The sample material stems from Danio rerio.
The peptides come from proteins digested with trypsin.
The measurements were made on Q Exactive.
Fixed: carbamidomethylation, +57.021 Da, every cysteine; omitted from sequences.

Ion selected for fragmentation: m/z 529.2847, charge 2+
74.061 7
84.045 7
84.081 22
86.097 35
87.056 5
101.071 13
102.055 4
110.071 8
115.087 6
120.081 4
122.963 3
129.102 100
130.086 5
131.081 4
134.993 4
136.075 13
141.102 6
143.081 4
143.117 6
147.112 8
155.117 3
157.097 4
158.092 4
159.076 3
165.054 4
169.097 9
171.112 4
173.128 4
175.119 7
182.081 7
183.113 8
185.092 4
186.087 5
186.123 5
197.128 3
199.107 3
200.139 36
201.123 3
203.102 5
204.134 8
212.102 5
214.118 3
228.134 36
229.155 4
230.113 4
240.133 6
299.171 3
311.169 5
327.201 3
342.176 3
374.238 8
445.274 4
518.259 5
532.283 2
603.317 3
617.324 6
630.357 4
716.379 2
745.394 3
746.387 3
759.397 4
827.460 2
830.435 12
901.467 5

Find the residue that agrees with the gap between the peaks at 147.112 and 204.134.
The peaks are 57.022 apart, matching glycine (G) with residue mass 57.021.

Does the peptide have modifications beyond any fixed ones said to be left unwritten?
No, nothing to report.

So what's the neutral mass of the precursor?
Mass (neutral) 1056.555 Da, computed as (m/z − 1.00728) × 2.

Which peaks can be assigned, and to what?
y1 = 147.112; y2 = 204.134; y5 = 518.259; y6 = 617.324; y8 = 830.435; b2 = 228.134; b3 = 342.176; y1-H2O = 129.102; y1-NH3 = 130.086; y2-H2O = 186.123; a2 = 200.139; Imm-E-H2O = 84.045; Imm-K-NH3 = 84.081; Imm-L/I = 86.097; Imm-N = 87.056; Imm-E = 102.055

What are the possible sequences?
LNNVVANEGK
Confidence: 0.99

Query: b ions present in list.
b2 and b3.

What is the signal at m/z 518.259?
m/z 518.259: y5, the last 5 residues (ANEGK), charge 1+.

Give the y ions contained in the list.
y1, y2, y5, y6 and y8.